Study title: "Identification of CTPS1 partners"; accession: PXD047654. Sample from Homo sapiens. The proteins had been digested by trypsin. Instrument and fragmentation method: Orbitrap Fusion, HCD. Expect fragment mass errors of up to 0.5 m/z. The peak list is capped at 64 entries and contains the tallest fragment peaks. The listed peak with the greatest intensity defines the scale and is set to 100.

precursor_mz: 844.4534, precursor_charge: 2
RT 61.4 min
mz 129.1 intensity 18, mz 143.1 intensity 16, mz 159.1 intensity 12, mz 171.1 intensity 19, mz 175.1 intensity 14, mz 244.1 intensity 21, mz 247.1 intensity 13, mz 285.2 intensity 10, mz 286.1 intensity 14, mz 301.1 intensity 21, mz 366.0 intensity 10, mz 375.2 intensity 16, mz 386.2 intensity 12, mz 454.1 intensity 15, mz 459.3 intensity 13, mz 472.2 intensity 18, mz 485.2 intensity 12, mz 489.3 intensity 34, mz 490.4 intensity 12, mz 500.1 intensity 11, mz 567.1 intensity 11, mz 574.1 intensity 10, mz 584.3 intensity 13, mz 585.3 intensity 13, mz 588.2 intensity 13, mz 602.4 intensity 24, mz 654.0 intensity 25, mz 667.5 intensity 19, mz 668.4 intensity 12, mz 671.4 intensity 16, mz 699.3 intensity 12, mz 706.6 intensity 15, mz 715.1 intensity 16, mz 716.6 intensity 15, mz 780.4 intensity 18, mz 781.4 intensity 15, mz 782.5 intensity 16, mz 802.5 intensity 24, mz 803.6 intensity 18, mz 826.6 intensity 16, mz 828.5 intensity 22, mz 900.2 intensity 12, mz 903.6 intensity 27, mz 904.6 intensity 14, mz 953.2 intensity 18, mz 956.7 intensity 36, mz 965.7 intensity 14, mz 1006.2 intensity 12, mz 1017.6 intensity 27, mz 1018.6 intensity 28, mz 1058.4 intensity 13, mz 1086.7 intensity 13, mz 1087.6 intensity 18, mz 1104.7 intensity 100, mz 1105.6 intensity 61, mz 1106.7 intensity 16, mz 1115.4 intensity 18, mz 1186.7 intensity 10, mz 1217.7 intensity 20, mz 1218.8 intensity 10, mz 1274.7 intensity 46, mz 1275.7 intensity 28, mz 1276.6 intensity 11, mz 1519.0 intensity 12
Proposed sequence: AVDQGISNTSLLNSRI
Confidence in the match: 99%
Modified residues: none; Calculated mass: 1686.8901 Da; Share of listed intensity explained: 47%; Backbone bonds with an ion: 11 of 15; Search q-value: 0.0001; Neutral mass: 1686.892 Da; Residues the ladder does not order: A1-V2, S10-L11, S14-I16
What each peak is:
* 143.1 = a2
* 171.1 = b2
* 286.1 = b3
* 375.2 = y3
* 386.2 = a4
* 454.1 = b5-NH3
* 489.3 = y4
* 490.4 = y4 13C
* 584.3 = b6
* 585.3 = y5-NH3
* 602.4 = y5
* 671.4 = b7
* 802.5 = y7
* 903.6 = y8
* 904.6 = y8 13C
* 1017.6 = y9
* 1086.7 = b11 or y10-H2O
* 1104.7 = y10
* 1105.6 = y10 13C
* 1217.7 = y11
* 1218.8 = y11 13C
* 1274.7 = y12
* 1275.7 = y12 13C